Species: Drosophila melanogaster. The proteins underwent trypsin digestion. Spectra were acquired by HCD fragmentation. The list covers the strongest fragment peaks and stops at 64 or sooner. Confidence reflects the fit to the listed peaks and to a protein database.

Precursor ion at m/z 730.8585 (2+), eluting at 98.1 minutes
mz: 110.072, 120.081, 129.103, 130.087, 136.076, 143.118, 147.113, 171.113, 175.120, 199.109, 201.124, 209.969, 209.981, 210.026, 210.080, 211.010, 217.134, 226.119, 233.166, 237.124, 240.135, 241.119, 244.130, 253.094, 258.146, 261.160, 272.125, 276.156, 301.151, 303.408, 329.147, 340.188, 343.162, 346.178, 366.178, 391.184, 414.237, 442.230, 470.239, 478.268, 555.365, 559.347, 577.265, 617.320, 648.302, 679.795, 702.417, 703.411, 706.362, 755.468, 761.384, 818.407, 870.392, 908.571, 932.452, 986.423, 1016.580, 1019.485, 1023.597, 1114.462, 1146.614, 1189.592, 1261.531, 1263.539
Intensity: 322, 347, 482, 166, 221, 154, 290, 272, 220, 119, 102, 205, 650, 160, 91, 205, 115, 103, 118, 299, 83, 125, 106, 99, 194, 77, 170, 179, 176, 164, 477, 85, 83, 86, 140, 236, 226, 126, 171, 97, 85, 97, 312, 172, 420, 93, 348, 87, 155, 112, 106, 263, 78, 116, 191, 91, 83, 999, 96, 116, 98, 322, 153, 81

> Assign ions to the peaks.
147.113 (y1 +K) | 276.156 (y2 +E) | 391.184 (y3 +D) | 577.265 (y4 +W) | 648.302 (y5 +A) | 761.384 (y6 +L) | 818.407 (y7 +G) | 932.452 (y8 +N) | 1019.485 (y9 +S) | 1189.592 (y11 +GI) | 272.125 (b3 +GDV) | 329.147 (b4 +G) | 442.230 (b5 +I) | 129.103 (y1-18) | 130.087 (y1-17) | 258.146 (y2-18) | 244.130 (a3) | 301.151 (a4) | 414.237 (a5)

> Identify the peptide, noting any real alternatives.
GDVGISNGLAWDEK
Confidence: confident

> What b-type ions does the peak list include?
b3, b4 and b5.

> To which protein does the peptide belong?
Regucalcin (regucalcin-RD, C6TP78), residues 175 to 188 (other genes whose proteins hold it: 1).

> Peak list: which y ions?
y1, y2, y3, y4, y5, y6, y7, y8, y9 and y11.